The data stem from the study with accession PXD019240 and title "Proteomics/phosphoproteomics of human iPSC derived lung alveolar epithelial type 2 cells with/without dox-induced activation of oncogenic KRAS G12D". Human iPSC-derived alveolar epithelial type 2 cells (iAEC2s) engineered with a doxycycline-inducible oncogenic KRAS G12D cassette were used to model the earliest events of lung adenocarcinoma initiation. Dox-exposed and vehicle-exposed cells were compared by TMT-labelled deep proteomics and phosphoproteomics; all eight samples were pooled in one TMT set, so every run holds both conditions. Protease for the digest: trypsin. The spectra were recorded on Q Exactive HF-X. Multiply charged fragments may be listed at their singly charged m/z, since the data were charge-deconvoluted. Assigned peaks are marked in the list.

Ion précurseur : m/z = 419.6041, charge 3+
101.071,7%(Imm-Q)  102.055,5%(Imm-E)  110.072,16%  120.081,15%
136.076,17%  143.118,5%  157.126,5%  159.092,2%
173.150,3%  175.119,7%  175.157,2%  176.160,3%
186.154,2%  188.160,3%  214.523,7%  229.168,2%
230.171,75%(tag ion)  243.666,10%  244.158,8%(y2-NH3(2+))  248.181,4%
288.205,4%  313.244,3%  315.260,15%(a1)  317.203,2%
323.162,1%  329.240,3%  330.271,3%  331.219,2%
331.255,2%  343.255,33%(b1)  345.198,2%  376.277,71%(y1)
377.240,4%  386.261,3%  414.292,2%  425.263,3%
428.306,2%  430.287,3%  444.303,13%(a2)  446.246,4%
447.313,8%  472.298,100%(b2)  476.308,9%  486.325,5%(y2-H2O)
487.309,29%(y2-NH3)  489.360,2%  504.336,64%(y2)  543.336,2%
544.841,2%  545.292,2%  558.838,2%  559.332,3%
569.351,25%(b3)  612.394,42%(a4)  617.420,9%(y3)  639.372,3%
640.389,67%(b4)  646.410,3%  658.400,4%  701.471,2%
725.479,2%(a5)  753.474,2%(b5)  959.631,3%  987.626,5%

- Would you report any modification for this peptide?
  Modified: yes (a TMT 6/10/11-plex tag on the N-terminus and a TMT 6/10/11-plex tag on K7).

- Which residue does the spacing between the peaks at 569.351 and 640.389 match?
  The observed gap, 71.038, agrees with the residue mass of alanine (A), 71.037.

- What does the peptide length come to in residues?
  A total of 7 residues.

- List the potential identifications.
  [+229.1629]-LEPAIQK[+229.1629] (99%)

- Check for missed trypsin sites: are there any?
  No missed sites.